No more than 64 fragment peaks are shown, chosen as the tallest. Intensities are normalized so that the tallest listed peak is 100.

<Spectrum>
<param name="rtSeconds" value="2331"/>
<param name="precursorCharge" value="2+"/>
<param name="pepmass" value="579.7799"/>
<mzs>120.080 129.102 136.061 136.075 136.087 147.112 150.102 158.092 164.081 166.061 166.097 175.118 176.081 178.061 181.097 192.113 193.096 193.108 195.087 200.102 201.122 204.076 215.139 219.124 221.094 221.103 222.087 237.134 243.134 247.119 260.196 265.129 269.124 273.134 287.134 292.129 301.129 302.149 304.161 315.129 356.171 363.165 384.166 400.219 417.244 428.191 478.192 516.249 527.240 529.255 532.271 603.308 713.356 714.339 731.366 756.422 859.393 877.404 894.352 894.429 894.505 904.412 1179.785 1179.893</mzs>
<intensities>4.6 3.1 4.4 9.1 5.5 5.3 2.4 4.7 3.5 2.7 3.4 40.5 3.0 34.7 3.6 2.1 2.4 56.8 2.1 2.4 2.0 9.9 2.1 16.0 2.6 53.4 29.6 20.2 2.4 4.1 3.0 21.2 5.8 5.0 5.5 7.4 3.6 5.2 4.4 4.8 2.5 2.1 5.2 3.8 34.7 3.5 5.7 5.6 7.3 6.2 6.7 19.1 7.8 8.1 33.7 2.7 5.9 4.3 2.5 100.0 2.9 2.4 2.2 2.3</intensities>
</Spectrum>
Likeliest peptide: (+26.02)-THYQADIER
Conf.: 90%
Modifications: an acetaldehyde adduct on the N-terminus; Monoisotopic mass: 1157.5465 Da; Explained intensity: 55%; Bonds covered: 8 of 8; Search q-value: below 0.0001; From protein: Fatty acid CoA ligase Acsl3 (ACSL3, O95573); Species: Homo sapiens; Observed mass: 1157.545 Da
Fragment ions:
- 894.429: y(7)
- 175.118: y(1)
- 417.244: y(3)
- 731.366: y(6)
- 265.129: b(2)
- 237.134: a(2)
- 603.308: y(5)
- 136.075: immonium Y
- 714.339: y(6)-NH3
- 713.356: y(6)-H2O
- 292.129: internal YQ
- 532.271: y(4)
- 478.192: internal YQAD
- 516.249: y(8)++
- 287.134: y(2)-NH3
- 273.134: internal HY-CO
- 315.129: internal QAD
- 158.092: y(1)-NH3
- 304.161: y(2)
- 877.404: y(7)-NH3
- 247.119: b(2)-H2O
- 400.219: y(3)-NH3
- 301.129: internal HY
- 428.191: b(3)
- 243.134: internal IE
- 200.102: internal QA
- 363.165: internal YQA
- 215.139: internal IE-CO

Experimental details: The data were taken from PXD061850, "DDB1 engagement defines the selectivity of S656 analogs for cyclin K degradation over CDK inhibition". Sample origin: Homo sapiens. Peptides were produced with trypsin as the protease. The peptide ions were fragmented by HCD; the mass spectrometer was Q Exactive HF.